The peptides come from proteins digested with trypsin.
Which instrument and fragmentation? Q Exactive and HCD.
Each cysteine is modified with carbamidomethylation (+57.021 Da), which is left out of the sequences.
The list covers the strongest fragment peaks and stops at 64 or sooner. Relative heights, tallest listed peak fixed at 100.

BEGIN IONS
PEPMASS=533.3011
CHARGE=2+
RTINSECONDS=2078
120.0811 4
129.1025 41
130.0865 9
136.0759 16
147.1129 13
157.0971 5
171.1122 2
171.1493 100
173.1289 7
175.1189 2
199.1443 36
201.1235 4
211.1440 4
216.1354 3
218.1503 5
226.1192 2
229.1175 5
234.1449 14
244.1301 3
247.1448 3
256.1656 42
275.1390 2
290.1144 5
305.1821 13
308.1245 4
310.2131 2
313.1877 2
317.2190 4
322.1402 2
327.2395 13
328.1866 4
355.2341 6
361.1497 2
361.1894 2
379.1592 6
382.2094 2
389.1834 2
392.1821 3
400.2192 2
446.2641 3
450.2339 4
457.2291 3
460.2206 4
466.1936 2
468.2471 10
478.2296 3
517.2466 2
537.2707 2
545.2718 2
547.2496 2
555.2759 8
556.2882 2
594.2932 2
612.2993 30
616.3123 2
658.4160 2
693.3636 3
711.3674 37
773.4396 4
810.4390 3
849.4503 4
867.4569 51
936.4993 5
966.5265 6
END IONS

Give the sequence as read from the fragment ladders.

For precursor m/z 533.3011 and charge 2+: neutral mass 1064.588 Da.

Here is the y series, read from the C-terminus and starting from water plus a proton (19.018):
y1 147.1129: +128.0951 = K
y2 234.1449: +87.0320 = S
y3 305.1821: +71.0372 = A
y4 468.2471: +163.0650 = Y
y5 555.2759: +87.0288 = S
y6 612.2993: +57.0234 = G
y7 711.3674: +99.0681 = V
y8 810.4390: +99.0716 = V
y9 867.4569: +57.0179 = G
y10 966.5265: +99.0696 = V
Final y -> MH+: 99.07 = V

b series, reading in from the N-terminus, initial value a proton (1.007):
b2 199.1443: +198.1370 = a mass that would fit V + V
b3 256.1656: +57.0213 = G
b4 355.2341: +99.0685 = V

matched_peptide = VVGVVGSYASK; calculated_mass = 1064.587 Da.

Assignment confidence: 99%
Fragment ions: 171.1493 a2, 867.4569 y9, 256.1656 b3, 129.1025 y1-H2O, 711.3674 y7, 199.1443 b2, 612.2993 y6, 136.0759 imm. Y, 234.1449 y2, 327.2395 a4, 305.1821 y3, 147.1129 y1, 468.2471 y4, 130.0865 y1-NH3, 555.2759 y5, 355.2341 b4, 379.1592 GSYA internal, 966.5265 y10, 157.0971 VG internal, 290.1144 GSY-H2O internal, 450.2339 y4-H2O, 308.1245 GSY internal, 849.4503 y9-H2O, 216.1354 y2-H2O, 693.3636 y7-H2O, 810.4390 y8, 244.1301 VGS internal, 313.1877 GVVG internal, 322.1402 SYA internal, 226.1192 VGS-H2O internal, 537.2707 y5-H2O, 594.2932 y6-H2O